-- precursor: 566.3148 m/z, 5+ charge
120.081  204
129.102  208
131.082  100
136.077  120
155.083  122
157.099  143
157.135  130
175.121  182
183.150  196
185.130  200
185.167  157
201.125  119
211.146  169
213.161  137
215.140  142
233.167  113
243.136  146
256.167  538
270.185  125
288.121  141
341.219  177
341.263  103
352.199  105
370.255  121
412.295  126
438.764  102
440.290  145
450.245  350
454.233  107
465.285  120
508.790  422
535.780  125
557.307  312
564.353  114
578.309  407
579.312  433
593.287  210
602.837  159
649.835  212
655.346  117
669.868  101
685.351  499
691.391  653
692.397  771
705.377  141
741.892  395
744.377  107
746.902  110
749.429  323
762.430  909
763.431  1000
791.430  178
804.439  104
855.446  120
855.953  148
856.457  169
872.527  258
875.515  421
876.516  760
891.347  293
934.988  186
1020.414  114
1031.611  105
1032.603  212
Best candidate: LTHIVQGPISAEVIALDHEGMLKEAR
Probability: 99%
Mods: none | Molecular formula: C124H207N35O38S | Error: +11.1 ppm | Bonds covered: 15 of 25 | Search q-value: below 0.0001 | Taxon: Acididesulfobacillus acetoxydans | Measured neutral mass: 2826.538 Da | Order not fixed by the main ion series: L1-T2, Q6-G7, P8-I9, S10-A11, H18-E19, G20-A25
Ion assignments:
- y1, 175.121
- b2, 215.140
- SAE internal, 288.121
- IVQ internal, 341.219
- b3, 352.199
- b4, 465.285
- y9(2+), 535.780
- b5, 564.353
- y10(2+), 593.287
- y11(2+), 649.835
- y12(2+), 685.351
- y13(2+), 741.892
- b7, 749.429
- y14(2+), 791.430
- y7, 804.439
- y15(2+), 855.953
- y15(2+) M+1, 856.457
- y17(2+), 934.988

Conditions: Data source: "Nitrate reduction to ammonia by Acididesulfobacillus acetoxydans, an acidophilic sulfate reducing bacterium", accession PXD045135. This one is from Acididesulfobacillus acetoxydans. Sample conditions: strain: DSM 29876; material: cells; medium: anoxic basal medium with glycerol and yeast extract; time: mid-exponential phase; treatment: nitrate as electron acceptor (20 mM nitrate). Enzymatic digestion was performed using trypsin. MS/MS on Orbitrap Exploris 480, fragmentation by HCD.